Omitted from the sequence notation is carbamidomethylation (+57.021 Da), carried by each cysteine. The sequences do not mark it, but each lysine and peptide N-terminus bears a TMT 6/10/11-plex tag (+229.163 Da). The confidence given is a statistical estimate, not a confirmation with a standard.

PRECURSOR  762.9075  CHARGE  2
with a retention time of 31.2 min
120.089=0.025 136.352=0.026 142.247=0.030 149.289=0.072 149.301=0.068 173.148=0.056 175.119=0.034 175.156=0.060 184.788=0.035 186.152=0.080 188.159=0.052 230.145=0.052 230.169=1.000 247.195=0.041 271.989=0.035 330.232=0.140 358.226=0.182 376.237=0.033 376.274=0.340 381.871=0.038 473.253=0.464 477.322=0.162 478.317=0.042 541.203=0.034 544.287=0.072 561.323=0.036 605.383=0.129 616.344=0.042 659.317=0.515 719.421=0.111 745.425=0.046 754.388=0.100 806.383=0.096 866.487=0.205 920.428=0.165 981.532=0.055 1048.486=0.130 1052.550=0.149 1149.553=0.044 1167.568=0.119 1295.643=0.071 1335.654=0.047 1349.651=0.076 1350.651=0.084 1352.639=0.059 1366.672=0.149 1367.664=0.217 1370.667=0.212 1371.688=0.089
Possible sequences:
  QDADFNQTK [0.99]
Mass error: +1.2 ppm
Bonds covered: 8 of 8
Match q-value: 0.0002
Source protein: BCLAF1 and THRAP3 family member 3 (Bclaf3, A2AG58)
Order not fixed by the main ion series: none
Peak labels: 230.169 is tag ion | 659.317 is b_4 | 473.253 is b_2 | 376.274 is y_1 | 866.487 is y_5 | 358.226 is b_1 | 920.428 is b_6 | 477.322 is y_2 | 1052.550 is y_7 | 330.232 is a_1 | 1048.486 is b_7 | 605.383 is y_3 | 1167.568 is y_8 | 719.421 is y_4 | 754.388 is parent-NH3 2+ | 806.383 is b_5 | 544.287 is b_3

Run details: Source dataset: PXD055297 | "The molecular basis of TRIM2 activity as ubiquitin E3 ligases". Organisms in this study: Homo sapiens and Mus musculus. Proteins were proteolysed with trypsin. Precursors were fragmented using HCD.